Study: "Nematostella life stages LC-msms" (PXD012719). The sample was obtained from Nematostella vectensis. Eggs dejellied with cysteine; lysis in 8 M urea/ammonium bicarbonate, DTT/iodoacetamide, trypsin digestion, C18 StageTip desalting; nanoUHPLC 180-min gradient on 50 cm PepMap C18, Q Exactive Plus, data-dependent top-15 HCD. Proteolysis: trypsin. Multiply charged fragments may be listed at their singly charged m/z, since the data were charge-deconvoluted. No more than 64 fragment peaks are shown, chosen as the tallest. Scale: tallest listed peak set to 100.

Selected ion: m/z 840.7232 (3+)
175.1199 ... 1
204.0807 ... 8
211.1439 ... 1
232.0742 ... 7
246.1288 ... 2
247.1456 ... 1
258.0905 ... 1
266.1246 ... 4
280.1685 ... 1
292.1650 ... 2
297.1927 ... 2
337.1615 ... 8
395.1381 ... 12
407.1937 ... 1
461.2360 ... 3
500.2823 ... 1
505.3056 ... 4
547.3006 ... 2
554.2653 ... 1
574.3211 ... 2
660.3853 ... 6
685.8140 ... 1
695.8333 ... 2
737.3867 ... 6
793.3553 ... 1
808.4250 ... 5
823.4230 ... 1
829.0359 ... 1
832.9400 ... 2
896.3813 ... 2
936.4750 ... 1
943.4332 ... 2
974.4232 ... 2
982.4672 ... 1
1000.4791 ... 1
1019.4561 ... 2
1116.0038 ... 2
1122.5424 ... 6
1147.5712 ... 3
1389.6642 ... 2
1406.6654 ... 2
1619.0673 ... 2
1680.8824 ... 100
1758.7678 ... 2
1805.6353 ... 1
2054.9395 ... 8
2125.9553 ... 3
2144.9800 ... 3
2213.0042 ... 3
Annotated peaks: y4 461.24 | y5 574.32 | y6 737.39 | y7 808.43 | y8 936.48 | y10 1122.54 | y16 2+ 943.43 | b2 292.17 | b3 407.19
Call: YKDDINNKDEYGEQAYLNAEK - strong, 90%
Formula: C109H162N28O41
Precursor error: +1.0 ppm
Bond coverage: 9 of 20
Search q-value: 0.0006
Protein match: NACHT domain-containing protein (NEMVEDRAFT_v1g217272, A7STJ6)
Location: 239-259
Observed mass: 2519.148 Da